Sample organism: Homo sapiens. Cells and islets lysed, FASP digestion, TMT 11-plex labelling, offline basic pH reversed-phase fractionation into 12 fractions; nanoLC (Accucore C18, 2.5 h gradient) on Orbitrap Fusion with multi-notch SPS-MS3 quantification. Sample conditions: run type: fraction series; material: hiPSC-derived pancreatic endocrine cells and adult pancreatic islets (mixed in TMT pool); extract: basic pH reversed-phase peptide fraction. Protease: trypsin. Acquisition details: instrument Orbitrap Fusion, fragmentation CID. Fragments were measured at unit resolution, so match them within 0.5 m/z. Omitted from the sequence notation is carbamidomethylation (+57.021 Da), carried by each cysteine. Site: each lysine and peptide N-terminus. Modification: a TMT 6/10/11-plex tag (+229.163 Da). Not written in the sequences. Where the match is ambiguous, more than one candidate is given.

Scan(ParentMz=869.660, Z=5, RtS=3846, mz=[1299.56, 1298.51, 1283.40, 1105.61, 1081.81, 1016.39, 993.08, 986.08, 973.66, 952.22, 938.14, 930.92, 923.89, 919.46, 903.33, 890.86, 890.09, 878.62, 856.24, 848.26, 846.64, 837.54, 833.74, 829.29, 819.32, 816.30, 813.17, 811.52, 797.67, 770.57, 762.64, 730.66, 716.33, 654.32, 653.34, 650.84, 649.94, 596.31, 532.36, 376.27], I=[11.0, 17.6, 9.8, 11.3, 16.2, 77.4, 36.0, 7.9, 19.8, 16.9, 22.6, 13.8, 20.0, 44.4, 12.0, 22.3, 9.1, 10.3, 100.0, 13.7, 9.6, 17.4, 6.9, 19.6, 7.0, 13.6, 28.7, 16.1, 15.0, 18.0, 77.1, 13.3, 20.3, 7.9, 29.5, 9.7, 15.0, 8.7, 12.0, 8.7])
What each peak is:
| m/z | ion |
|---|---|
| 376.27 | y1 +K |
| 653.34 | y4 +GGY |
| 816.30 | y5 +Y |
| 903.33 | y6 +S |
| 1298.51 | y10 |
| 649.94 | y10 2+ |
| 797.67 | b11 2+ |
| 716.33 | b17 3+ |
| 770.57 | b18 3+ +Y |
| 813.17 | b19 3+ +Q |
| 1283.40 | b20 2+ +Q |
| 856.24 | b20 3+ |
| 973.66 | b23 3+ +PQQ |
| 1016.39 | b24 3+ +Q |
| 1081.81 | b26 3+ +PV |
| 596.31 | y3 or b3 |
| 930.92 | b22 3+ or b14-H2O 2+ |
| 654.32 | y4 isotope |
| 1299.56 | y10 isotope |
Best candidate: RPLEQQQPHHIPTSAPVYQQPQQQPVAQSYGGYK, probability 0.90
Modifications: only the fixed ones; Calculated monoisotopic mass: 4343.2605 Da; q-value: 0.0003; Organism: Homo sapiens; Observed mass: 4343.264 Da; Residues whose order the peaks leave open: R1-I11, P12-V17, P21-Q23, P25-V26, A27-Q28, G31-Y33